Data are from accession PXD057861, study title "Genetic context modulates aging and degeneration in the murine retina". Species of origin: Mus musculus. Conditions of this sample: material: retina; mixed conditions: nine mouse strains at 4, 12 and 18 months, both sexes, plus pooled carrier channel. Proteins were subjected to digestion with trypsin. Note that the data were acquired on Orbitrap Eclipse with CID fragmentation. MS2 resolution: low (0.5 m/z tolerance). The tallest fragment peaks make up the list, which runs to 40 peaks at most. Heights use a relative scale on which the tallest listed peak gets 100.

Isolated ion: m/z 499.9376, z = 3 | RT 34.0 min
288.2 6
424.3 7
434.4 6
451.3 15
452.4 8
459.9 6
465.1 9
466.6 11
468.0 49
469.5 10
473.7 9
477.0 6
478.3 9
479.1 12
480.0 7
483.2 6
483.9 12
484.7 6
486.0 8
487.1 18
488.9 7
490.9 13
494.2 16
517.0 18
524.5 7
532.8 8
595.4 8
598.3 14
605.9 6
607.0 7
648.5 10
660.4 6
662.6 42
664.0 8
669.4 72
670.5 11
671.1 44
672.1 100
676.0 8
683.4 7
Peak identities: b8++ at 662.6 | b6++ at 517.0 | prec-H2O+++ at 494.2 | b7++ at 598.3 | y4 at 595.4 | y8++ at 532.8 | b1 at 434.4
Leading candidate: [TMTpro]-EREALEYQR
Estimated confidence: 0.90
PTMs: a TMTpro tag on the N-terminus | Molecular formula: C58[13C]7H105N17[15N]2O21 | Theoretical neutral mass: 1496.7908 Da | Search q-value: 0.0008 | Protein match: SWI/SNF complex subunit SMARCC2 (Smarcc2, Q6PDG5) | Stretches of unproven order: R2-L5